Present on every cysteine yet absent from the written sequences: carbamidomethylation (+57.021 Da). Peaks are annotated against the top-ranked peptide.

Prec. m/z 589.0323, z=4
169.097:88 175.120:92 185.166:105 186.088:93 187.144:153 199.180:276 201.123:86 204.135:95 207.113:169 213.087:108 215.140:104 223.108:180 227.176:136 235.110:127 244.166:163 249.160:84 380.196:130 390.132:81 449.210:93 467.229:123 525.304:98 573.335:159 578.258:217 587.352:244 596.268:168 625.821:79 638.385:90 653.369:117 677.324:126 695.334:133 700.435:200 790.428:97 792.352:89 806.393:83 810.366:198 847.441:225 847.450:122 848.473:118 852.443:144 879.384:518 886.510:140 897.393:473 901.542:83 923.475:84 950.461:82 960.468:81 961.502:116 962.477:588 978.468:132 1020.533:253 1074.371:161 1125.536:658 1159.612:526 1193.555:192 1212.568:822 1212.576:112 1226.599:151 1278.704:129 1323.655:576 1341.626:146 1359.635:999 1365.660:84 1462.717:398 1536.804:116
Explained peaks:
204.135	y2
625.821	y11++
1365.660	y12
1462.717	y13
186.088	b3
Plausible peptides:
1. GGAEVQMFAPDVSQMHVIDHGK (prob. 0.60)
2. anything else (prob. 0.40)
Precursor neutral mass: 2352.100 Da

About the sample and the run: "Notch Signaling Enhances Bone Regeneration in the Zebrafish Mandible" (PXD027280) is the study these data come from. organism=Danio rerio. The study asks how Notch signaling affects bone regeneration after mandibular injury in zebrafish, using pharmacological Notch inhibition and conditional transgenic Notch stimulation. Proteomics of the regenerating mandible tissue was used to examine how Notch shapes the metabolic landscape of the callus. The sample: material: regenerating mandible tissue. Digestion: trypsin. Data were collected on Q Exactive HF. Charge deconvolution was applied to those fragments whose charge was readable.